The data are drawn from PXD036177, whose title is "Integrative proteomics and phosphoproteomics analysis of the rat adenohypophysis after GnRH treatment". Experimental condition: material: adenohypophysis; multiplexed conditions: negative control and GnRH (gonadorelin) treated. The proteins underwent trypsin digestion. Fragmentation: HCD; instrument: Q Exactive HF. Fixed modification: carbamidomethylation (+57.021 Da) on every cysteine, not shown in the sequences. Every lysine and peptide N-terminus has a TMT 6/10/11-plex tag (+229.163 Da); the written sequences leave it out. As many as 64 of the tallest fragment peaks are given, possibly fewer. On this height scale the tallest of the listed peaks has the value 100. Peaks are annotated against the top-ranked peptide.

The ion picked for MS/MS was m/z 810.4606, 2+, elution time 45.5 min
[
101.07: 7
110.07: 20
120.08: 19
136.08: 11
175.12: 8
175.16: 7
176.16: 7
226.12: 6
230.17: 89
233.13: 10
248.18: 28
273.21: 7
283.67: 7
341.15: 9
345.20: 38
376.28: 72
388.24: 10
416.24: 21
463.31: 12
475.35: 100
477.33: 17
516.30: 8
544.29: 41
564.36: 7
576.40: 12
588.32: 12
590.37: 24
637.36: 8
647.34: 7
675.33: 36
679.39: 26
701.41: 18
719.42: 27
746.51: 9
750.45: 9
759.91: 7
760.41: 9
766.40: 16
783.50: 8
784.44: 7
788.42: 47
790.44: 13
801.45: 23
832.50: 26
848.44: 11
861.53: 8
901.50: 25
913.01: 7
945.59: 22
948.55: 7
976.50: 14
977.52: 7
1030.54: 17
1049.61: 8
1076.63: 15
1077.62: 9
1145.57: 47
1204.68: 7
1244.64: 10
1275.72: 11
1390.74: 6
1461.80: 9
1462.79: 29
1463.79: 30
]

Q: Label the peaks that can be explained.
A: y1 376.28; y2 475.35; y3 590.37; y4 719.42; y5 832.50; y6 945.59; y7 1076.63; y8 1204.68; y9 1275.72; b1 345.20; b2 416.24; b3 544.29; b4 675.33; b5 788.42; b6 901.50; b7 1030.54; b8 1145.57; b9 1244.64; y4-H2O 701.41; a2 388.24; a3 516.30; a4 647.34; precursor-H2O(2+) 801.45; Q immonium 101.07; cleaved tag 230.17

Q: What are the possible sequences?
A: DAQMLIEDVK
How sure: 99%

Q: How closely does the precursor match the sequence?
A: Theoretical m/z 810.4576; mass error +3.7 ppm.